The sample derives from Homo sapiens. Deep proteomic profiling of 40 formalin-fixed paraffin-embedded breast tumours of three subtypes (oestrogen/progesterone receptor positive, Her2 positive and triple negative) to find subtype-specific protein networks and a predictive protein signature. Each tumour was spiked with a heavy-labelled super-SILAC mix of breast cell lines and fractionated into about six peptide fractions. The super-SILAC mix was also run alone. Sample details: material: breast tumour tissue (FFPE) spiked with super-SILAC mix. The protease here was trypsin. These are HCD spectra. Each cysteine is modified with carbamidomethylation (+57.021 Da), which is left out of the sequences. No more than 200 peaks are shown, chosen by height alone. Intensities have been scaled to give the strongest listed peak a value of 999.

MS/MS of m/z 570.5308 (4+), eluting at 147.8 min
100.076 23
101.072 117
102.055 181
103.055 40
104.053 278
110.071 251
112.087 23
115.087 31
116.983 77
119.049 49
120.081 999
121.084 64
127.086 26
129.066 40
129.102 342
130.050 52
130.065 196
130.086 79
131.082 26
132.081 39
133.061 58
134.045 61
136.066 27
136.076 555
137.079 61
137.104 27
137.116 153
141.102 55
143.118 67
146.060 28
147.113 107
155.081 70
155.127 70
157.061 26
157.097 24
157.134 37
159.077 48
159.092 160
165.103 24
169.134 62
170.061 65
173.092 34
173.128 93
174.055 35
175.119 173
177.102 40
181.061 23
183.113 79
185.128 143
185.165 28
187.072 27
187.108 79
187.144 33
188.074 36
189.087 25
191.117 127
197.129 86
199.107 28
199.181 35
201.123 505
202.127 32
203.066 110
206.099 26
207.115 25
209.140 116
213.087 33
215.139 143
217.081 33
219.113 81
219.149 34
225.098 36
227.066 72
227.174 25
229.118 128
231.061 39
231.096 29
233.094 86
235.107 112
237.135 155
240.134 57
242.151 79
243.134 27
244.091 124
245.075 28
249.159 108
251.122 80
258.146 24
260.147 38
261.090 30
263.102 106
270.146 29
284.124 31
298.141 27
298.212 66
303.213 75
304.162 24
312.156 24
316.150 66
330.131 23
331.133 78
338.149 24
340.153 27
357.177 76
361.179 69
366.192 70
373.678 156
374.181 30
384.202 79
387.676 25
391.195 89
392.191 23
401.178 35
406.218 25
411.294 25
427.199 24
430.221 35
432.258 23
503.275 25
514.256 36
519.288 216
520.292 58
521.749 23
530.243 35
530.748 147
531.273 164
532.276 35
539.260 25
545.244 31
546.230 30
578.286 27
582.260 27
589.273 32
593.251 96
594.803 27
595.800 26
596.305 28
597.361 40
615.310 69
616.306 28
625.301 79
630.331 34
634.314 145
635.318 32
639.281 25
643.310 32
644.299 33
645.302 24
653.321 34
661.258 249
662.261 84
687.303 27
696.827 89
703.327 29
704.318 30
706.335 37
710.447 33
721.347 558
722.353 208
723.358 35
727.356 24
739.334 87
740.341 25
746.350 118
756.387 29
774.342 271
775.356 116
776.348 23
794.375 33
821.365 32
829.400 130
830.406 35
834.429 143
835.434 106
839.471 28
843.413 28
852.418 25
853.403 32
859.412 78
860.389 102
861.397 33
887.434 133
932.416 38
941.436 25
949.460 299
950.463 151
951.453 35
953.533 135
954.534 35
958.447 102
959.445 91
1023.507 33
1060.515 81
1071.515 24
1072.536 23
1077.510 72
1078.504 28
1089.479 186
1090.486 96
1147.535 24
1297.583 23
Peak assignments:
- 147.113: y1
- 303.213: y2
- 432.258: y3
- 519.288: y4
- 260.147: y4 2+
- 634.314: y5
- 721.347: y6
- 361.179: y6 2+
- 834.429: y7
- 949.460: y8
- 1077.510: y9
- 539.260: y9 2+
- 653.321: y11 2+
- 696.827: y12 2+
- 261.090: b2
- 546.230: b4
- 661.258: b5
- 331.133: b5 2+
- 774.342: b6
- 387.676: b6 2+
- 887.434: b7
- 1089.479: b9
- 545.244: b9 2+
- 129.102: y1-H2O
- 130.086: y1-NH3
- 703.327: y6-H2O
- 704.318: y6-NH3
- 530.748: y9-NH3 2+
- 233.094: a2
- 746.350: a6
- 298.141: internal LSD-H2O
- 316.150: internal LSD
- 357.177: internal DLQ
- 401.178: internal ERD
- 101.072: immonium Q
- 102.055: immonium E
- 104.053: immonium M
- 112.087: immonium R-NH3
- 520.292: y4 isotope
- 635.318: y5 isotope
- 662.261: b5 isotope
- 722.353: y6 isotope
- 723.358: y6 2nd isotope
- 835.434: y7 isotope
- 950.463: y8 isotope
- 1078.504: y9 isotope
- 1090.486: b9 isotope
Potential peptides:
- MEERDLLSDLQDISDSERK, secure
Mods: none
Calculated mass: 2278.0747 Da
Explained intensity: 34%
Bonds covered: 16 of 18
Residues whose order the peaks leave open: M1-E2, E3-R4